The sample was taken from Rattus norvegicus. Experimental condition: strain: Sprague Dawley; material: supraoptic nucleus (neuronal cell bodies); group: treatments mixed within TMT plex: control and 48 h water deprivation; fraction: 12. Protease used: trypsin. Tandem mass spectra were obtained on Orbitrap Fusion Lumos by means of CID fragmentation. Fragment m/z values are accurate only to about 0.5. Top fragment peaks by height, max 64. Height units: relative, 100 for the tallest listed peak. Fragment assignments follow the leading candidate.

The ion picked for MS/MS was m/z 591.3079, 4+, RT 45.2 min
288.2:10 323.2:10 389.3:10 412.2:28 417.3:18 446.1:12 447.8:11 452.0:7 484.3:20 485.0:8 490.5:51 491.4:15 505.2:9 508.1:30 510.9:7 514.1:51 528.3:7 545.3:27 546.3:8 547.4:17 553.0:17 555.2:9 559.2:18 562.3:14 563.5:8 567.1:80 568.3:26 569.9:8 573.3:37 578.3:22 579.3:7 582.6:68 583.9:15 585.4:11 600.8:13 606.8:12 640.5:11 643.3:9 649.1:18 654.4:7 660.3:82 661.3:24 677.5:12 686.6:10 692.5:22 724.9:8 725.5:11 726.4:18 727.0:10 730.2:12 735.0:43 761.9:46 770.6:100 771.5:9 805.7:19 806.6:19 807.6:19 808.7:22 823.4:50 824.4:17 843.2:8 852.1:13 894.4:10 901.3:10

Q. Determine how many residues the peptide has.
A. Residues: 18.

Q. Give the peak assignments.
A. 288.2 y2 | 417.3 y3 | 545.3 y4 | 660.3 y5 | 823.4 y6 | 894.4 y7 | 654.4 y11^2+ | 649.1 b9^2+ | 677.5 b10^2+ | 452.0 b10^3+ | 735.0 b11^2+ | 490.5 b11^3+ | 770.6 b12^2+ | 514.1 b12^3+ | 852.1 b13^2+ | 546.3 y4 iso1 | 661.3 y5 iso1 | 824.4 y6 iso1

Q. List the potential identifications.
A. QK(tmtpro)QASHAQLGDAYDQEIR
Match probability: 0.99
Lower-ranked matches: nothing close

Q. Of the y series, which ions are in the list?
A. y2, y3, y4, y5, y6, y7 and y11.

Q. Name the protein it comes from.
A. Neurofilament medium polypeptide (Nefm, P12839), residues 137 to 154.

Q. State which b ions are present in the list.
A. b9, b10, b11, b12 and b13.